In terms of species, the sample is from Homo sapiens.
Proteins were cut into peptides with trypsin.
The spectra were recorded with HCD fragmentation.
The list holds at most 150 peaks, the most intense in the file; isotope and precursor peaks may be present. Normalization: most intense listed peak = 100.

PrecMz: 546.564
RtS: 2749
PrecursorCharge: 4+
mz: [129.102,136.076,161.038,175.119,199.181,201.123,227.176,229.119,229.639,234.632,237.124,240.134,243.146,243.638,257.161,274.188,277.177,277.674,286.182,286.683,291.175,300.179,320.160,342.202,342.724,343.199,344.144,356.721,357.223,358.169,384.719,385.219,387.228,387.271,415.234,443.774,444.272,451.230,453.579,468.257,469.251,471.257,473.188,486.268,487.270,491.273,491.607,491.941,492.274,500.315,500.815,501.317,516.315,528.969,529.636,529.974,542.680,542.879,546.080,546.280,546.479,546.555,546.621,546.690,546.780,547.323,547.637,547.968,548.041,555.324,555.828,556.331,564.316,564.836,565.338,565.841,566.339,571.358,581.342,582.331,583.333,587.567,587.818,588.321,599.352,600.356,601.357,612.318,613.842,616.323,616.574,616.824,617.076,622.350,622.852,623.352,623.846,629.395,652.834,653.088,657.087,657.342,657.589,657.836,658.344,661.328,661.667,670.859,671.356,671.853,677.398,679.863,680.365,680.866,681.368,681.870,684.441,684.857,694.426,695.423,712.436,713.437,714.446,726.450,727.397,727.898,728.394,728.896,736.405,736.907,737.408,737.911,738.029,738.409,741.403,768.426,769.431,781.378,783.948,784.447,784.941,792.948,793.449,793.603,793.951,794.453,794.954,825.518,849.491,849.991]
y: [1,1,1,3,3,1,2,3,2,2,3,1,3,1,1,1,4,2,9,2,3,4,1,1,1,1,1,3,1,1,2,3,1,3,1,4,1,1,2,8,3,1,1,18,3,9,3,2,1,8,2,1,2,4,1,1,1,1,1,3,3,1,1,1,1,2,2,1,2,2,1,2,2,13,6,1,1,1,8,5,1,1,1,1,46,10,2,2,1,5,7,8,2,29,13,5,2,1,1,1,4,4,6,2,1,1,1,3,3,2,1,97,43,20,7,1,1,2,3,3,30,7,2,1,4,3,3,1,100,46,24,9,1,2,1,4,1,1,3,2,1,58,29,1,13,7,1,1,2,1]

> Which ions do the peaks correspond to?
* 175.119 = y1 +R
* 387.228 = y5²⁺
* 443.774 = y6²⁺ +I
* 500.315 = y7²⁺ +L
* 564.836 = y8²⁺ +E
* 622.350 = y9²⁺ +D
* 415.234 = y9³⁺
* 679.863 = y10²⁺ +D
* 453.579 = y10³⁺
* 736.405 = y11²⁺ +L
* 491.273 = y11³⁺
* 792.948 = y12²⁺ +I
* 528.969 = y12³⁺
* 849.491 = y13²⁺ +I
* 257.161 = b2 +KQ
* 385.219 = b3 +Q
* 486.268 = b4 +T
* 243.638 = b4²⁺
* 599.352 = b5 +I
* 300.179 = b5²⁺
* 712.436 = b6 +I
* 356.721 = b6²⁺
* 825.518 = b7 +L
* 613.842 = y9-NH3²⁺
* 670.859 = y10-H2O²⁺
* 727.397 = y11-H2O²⁺
* 783.948 = y12-H2O²⁺
* 240.134 = b2-NH3
* 468.257 = b4-H2O
* 234.632 = b4-H2O²⁺
* 581.342 = b5-H2O
* 582.331 = b5-NH3
* 291.175 = b5-H2O²⁺
* 694.426 = b6-H2O
* 571.358 = a5
* 684.441 = a6
* 199.181 = internal II-CO
* 201.123 = internal LD-CO
* 227.176 = internal II
* 229.119 = internal LD
* 342.202 = internal ILD
* 343.199 = internal QTI
* 344.144 = internal LDD
* 471.257 = internal QQTI
* 473.188 = internal LDDE
* 357.223 = b6²⁺+i
* 444.272 = y6²⁺+i
* 487.270 = b4+i
* 491.607 = y11³⁺+i
* 491.941 = y11³⁺+2i
* 492.274 = y11³⁺+3i
* 500.815 = y7²⁺+i
* 501.317 = y7²⁺+2i
* 565.338 = y8²⁺+i
* 565.841 = y8²⁺+2i
* 566.339 = y8²⁺+3i
* 583.333 = b5-NH3+i
* 600.356 = b5+i
* 601.357 = b5+2i
* 622.852 = y9²⁺+i
* 623.352 = y9²⁺+2i
* 671.356 = y10-H2O²⁺+i
* 671.853 = y10-H2O²⁺+2i
* 680.365 = y10²⁺+i
* 680.866 = y10²⁺+2i
* 681.368 = y10²⁺+3i
* 713.437 = b6+i
* 714.446 = b6+2i
* 727.898 = y11-H2O²⁺+i
* 728.394 = y11-H2O²⁺+2i
* 728.896 = y11-H2O²⁺+3i
* 736.907 = y11²⁺+i
* 737.408 = y11²⁺+2i
* 737.911 = y11²⁺+3i
* 784.447 = y12-H2O²⁺+i
* 793.449 = y12²⁺+i
* 793.951 = y12²⁺+2i
* 794.453 = y12²⁺+3i
* 849.991 = y13²⁺+i

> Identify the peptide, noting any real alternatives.
1. KQQTIILDDELIQWKRR [99%]

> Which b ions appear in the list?
b2, b3, b4, b5, b6 and b7.

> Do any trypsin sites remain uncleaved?
Count: 3. Location: after K1, K15 and R16.

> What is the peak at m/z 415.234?
The annotation at m/z 415.234 is y9³⁺, which stands for the last 9 residues (DELIQWKRR), charge 3+.